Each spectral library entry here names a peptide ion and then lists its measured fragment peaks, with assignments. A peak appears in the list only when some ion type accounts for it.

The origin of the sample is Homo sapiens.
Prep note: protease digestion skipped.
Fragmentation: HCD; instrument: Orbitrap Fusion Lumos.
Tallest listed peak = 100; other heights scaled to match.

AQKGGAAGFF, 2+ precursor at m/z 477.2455
120.081 / 100 immonium F
166.086 / 66 y1
183.077 / 6 b2-NH3
200.103 / 9 b2
313.155 / 13 y2
385.220 / 10 b4
442.240 / 19 b5
641.336 / 28 b8
754.386 / 11 y8
788.405 / 13 b9
Assignment confidence: high, 99%

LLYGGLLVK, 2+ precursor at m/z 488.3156
129.102 / 8 y1-H2O
130.086 / 8 y1-NH3
136.076 / 16 immonium Y
199.181 / 63 a2
227.175 / 20 b2
228.134 / 5 GGL internal
246.180 / 5 y2
341.218 / 8 GGLL internal
359.265 / 6 y3
391.198 / 7 LYGG internal
476.287 / 8 a5
504.282 / 11 b5
529.371 / 5 y5
586.392 / 24 y6
749.456 / 100 y7
862.543 / 17 y8
Assignment confidence: high, 99%

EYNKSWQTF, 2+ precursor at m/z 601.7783
120.081 / 50 immonium F
136.076 / 22 immonium Y
159.092 / 21 immonium W
166.086 / 98 y1
249.124 / 16 y2-H2O
265.118 / 64 a2
267.134 / 100 y2
274.119 / 13 SW internal
275.102 / 12 b2-H2O
377.182 / 17 y3-H2O
389.145 / 18 b3-H2O
604.273 / 30 b5-H2O
790.353 / 35 b6-H2O
808.365 / 13 b6
910.440 / 31 y7
918.411 / 19 b7-H2O
936.422 / 16 b7
Assignment confidence: high, 99%